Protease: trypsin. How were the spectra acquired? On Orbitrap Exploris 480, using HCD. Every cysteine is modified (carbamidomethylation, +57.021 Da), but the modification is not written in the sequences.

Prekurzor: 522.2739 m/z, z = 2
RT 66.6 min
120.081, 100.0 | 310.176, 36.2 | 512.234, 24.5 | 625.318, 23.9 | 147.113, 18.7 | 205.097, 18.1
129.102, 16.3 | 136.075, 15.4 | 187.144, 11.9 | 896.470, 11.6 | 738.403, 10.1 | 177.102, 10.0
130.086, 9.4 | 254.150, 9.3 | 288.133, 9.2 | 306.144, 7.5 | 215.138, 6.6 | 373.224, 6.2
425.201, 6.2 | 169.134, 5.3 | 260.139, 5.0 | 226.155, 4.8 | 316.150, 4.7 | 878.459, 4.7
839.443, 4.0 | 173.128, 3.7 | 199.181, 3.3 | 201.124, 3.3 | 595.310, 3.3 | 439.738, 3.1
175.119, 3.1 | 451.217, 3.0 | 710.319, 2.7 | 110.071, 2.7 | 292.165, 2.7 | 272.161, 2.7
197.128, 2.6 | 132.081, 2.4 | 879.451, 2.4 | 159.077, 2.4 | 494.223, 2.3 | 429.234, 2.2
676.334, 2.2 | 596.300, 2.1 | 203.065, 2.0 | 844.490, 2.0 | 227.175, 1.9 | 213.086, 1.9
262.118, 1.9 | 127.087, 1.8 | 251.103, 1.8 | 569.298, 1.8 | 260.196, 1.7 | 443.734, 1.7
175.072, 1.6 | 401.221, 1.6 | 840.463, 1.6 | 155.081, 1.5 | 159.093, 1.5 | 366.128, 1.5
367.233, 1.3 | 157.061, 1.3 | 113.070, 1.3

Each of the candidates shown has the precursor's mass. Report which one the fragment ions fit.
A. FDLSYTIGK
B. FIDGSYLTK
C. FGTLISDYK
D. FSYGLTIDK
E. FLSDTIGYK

C fits best.

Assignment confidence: very high
Fragment ions: 120.081 F immonium; 129.102 y1-H2O; 130.086 y1-NH3; 136.075 Y immonium; 147.113 y1; 159.077 int. GT; 173.128 int. IS-CO; 175.072 int. SD-CO; 177.102 a2; 187.144 int. TL-CO; 197.128 int. TL-H2O; 199.181 int. LI-CO; 201.124 int. IS; 203.065 int. SD; 205.097 b2; 215.138 int. TL; 227.175 int. LI; 254.150 int. GTL-H2O; 272.161 int. GTL; 288.133 b3-H2O; 292.165 y2-H2O; 306.144 b3; 310.176 y2; 316.150 int. ISD; 366.128 int. SDY; 401.221 b4-H2O; 425.201 y3; 429.234 int. LISD; 439.738 y8-H2O²⁺; 494.223 y4-H2O; 512.234 y4; 625.318 y5; 738.403 y6; 839.443 y7; 878.459 y8-H2O; 879.451 y8-NH3; 896.470 y8